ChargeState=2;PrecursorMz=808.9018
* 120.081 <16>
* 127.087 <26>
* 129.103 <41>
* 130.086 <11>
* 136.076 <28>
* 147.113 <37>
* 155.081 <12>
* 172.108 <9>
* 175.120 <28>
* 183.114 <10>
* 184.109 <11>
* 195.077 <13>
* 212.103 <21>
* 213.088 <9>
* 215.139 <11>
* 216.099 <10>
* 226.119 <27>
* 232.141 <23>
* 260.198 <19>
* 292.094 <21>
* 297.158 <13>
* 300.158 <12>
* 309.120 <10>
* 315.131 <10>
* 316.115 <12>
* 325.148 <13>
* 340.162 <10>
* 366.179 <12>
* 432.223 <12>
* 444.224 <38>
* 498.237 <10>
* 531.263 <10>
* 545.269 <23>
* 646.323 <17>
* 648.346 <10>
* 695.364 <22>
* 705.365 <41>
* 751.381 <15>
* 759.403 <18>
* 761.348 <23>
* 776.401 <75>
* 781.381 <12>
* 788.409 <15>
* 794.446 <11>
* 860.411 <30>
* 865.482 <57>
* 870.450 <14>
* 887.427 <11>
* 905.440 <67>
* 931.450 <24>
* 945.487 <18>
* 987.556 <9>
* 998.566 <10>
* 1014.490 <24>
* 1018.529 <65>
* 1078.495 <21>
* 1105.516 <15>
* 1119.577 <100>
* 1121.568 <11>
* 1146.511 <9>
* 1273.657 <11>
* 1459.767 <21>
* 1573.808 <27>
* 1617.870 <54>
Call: NPDK[+43.0058]TLEAGC[+57.0215]DILK
Assignment confidence: strong
Share of listed intensity explained: 41%; Backbone bonds with an ion: 9 of 13; From protein: Beta sliding clamp (TUM16652_31070, A0ABD0BTE7); Taxon: Enterobacter cloacae; Measured neutral mass: 1615.789 Da; Order not fixed by the main ion series: N1-P2, D3-K4, C10-I12
Fragment assignments:
* 120.081 <16> unknown
* 127.087 <26> unknown
* 129.103 <41> y1-H2O
* 130.086 <11> y1-NH3
* 136.076 <28> unknown
* 147.113 <37> y1
* 155.081 <12> unknown
* 172.108 <9> unknown
* 175.120 <28> unknown
* 183.114 <10> unknown
* 184.109 <11> a2
* 195.077 <13> b2-NH3
* 212.103 <21> b2
* 213.088 <9> unknown
* 215.139 <11> unknown
* 216.099 <10> unknown
* 226.119 <27> unknown
* 232.141 <23> unknown
* 260.198 <19> y2
* 292.094 <21> unknown
* 297.158 <13> unknown
* 300.158 <12> unknown
* 309.120 <10> b3-H2O
* 315.131 <10> unknown
* 316.115 <12> unknown
* 325.148 <13> unknown
* 340.162 <10> unknown
* 366.179 <12> unknown
* 432.223 <12> unknown
* 444.224 <38> y8-H2O 2+
* 498.237 <10> b4
* 531.263 <10> unknown
* 545.269 <23> unknown
* 646.323 <17> unknown
* 648.346 <10> y5
* 695.364 <22> unknown
* 705.365 <41> y6
* 751.381 <15> unknown
* 759.403 <18> unknown
* 761.348 <23> unknown
* 776.401 <75> y7
* 781.381 <12> unknown
* 788.409 <15> unknown
* 794.446 <11> unknown
* 860.411 <30> unknown
* 865.482 <57> unknown
* 870.450 <14> unknown
* 887.427 <11> y8-H2O
* 905.440 <67> y8
* 931.450 <24> unknown
* 945.487 <18> unknown
* 987.556 <9> unknown
* 998.566 <10> unknown
* 1014.490 <24> unknown
* 1018.529 <65> y9
* 1078.495 <21> unknown
* 1105.516 <15> unknown
* 1119.577 <100> y10
* 1121.568 <11> unknown
* 1146.511 <9> unknown
* 1273.657 <11> y11-NH3
* 1459.767 <21> unknown
* 1573.808 <27> unknown
* 1617.870 <54> unknown

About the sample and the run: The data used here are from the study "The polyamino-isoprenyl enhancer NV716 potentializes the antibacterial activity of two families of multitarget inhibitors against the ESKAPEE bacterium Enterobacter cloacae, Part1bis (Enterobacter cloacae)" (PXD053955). Organism: Enterobacter cloacae. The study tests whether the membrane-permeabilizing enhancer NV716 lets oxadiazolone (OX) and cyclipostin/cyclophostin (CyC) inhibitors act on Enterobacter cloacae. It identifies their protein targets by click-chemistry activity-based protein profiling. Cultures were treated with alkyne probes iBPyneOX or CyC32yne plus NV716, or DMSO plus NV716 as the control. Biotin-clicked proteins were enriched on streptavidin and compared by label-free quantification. Proteins were digested with trypsin. Run on Q Exactive Plus. Charge deconvolution was applied to those fragments whose charge was readable.